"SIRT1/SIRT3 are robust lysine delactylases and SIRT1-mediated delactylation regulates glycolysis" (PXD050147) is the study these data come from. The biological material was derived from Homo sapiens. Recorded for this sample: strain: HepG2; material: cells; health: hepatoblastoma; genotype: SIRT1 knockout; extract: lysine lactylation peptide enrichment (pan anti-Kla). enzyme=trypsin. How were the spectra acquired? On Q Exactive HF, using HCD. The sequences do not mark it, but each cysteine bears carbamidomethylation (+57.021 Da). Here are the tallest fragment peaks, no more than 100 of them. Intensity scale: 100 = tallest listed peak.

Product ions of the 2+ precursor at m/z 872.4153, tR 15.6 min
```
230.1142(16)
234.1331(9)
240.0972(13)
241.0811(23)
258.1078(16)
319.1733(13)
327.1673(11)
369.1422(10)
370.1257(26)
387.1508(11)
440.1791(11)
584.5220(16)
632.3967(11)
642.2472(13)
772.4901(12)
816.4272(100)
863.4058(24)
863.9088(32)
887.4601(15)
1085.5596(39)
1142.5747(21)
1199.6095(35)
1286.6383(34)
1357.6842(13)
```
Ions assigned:
319.1733	y3
816.4272	y7
887.4601	y8
1085.5596	y10
1142.5747	y11
1199.6095	y12
1286.6383	y13
1357.6842	y14
258.1078	b2
387.1508	b3
240.0972	b2-H2O
241.0811	b2-NH3
369.1422	b3-H2O
370.1257	b3-NH3
440.1791	b4-H2O
642.2472	b7-NH3
230.1142	a2
863.4058	p-H2O++
863.9088	p-NH3++
327.1673	GPTA internal
Sequence: QEEASGGPTAPK[Lactyl]AESGR
Conf.: likely
Measured neutral mass: 1742.816 Da